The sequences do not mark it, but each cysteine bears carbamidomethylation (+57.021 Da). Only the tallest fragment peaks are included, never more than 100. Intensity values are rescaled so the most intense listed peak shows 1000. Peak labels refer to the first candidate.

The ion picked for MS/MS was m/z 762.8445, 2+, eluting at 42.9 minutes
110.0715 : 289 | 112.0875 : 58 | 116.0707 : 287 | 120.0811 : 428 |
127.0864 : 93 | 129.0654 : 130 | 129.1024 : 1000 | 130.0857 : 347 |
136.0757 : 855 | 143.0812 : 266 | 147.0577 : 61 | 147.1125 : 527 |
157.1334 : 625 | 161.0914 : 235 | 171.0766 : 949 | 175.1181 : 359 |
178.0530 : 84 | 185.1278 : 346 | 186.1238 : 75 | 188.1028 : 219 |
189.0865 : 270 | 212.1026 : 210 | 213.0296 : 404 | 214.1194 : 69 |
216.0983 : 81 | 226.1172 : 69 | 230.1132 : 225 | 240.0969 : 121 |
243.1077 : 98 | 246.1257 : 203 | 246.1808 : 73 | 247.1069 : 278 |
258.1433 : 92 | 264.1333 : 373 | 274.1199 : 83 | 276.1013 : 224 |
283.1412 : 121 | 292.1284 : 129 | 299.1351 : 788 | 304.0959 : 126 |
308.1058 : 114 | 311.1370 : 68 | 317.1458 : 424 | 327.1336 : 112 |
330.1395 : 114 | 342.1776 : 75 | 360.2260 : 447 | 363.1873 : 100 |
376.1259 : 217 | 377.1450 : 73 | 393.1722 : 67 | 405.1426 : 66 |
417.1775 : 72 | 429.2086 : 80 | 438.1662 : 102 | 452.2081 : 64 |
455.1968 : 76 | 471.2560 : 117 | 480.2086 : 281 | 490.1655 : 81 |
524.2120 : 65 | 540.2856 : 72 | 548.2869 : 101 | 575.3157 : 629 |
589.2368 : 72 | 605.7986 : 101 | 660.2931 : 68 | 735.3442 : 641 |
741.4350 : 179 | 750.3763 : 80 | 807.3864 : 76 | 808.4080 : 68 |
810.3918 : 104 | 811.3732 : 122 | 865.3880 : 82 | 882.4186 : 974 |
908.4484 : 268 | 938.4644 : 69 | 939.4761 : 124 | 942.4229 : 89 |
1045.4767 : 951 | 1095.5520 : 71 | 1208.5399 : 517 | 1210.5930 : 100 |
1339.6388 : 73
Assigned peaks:
y1 +K: 147.1125
y2 +V: 246.1808
y3 +N: 360.2260
y5 +SQ: 575.3157
y6 +C: 735.3442
y7 +F: 882.4186
y8 +Y: 1045.4767
y9 +Y: 1208.5399
b2 +ST: 189.0865
b3 +Q: 317.1458
b4 +Y: 480.2086
y1-H2O: 129.1024
y1-NH3: 130.0857
y4-NH3: 471.2560
y7-NH3: 865.3880
y10-NH3++: 660.2931
b2-H2O: 171.0766
b3-H2O: 299.1351
a2: 161.0914
int. NV-CO: 186.1238
int. SQ-CO: 188.1028
int. TQ-H2O: 212.1026
int. NV: 214.1194
int. SQ: 216.0983
int. TQ: 230.1132
int. QN: 243.1077
int. QY-CO: 264.1333
int. QY: 292.1284
int. FC: 308.1058
int. YF: 311.1370
int. YY: 327.1336
int. SQN: 330.1395
int. QNV: 342.1776
int. CSQ: 376.1259
int. SQNV: 429.2086
F immonium: 120.0811
Y immonium: 136.0757
ID: STQYYFCSQNVK (99%)
PTMs: only the fixed ones
Theoretical neutral mass: 1523.6715 Da
Precursor mass error: +1.9 ppm
Protein: SAM-dependent MTase RsmB/NOP-type domain-containing protein (DPMN_169396, A0A9D4IC68)
Organism: Dreissena polymorpha
Observed mass: 1523.674 Da
Order taken from the database: S1-T2, S8-Q9

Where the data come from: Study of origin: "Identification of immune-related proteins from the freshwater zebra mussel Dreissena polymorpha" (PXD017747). The biological source of the sample is Dreissena polymorpha. Proteolysis was carried out with trypsin. Acquired on Q Exactive HF.